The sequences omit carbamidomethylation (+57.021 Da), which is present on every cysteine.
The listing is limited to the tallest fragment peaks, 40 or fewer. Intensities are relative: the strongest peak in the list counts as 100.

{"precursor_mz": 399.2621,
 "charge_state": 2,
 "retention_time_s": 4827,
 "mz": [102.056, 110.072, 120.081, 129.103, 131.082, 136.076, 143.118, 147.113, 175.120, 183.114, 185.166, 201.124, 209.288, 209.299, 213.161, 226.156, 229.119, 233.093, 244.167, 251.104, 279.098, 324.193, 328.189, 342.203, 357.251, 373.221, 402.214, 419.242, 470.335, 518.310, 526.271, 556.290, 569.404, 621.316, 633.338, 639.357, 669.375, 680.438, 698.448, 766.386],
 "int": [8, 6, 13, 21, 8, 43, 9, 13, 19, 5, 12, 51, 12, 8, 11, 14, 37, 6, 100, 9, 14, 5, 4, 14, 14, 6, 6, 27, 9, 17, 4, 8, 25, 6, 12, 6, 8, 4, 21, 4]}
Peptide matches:
1. VEVLLPK	99%
Formula: C38H68N8O10
Calculated mass: 796.5058 Da
Share of listed intensity explained: 59%
Bonds covered: 6 of 6
From protein: Serpin, putative (Spn43Ab, Q9U5W8)
Observed mass: 796.510 Da
Residues whose order the peaks leave open: none
Fragment ions: 147.113 is y1 | 244.167 is y2 | 357.251 is y3 | 470.335 is y4 | 569.404 is y5 | 698.448 is y6 | 229.119 is b2 | 328.189 is b3 | 129.103 is y1-18 | 226.156 is y2-18 | 680.438 is y6-18 | 201.124 is a2 | 185.166 is int. VL-28 | 213.161 is int. VL | 324.193 is int. EVL-18 | 342.203 is int. EVL | 102.056 is immonium E

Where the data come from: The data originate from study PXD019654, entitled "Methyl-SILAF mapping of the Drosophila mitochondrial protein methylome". Sample source (organism): Drosophila melanogaster. Digestion of the proteins employed trypsin. Fragmentation used: HCD.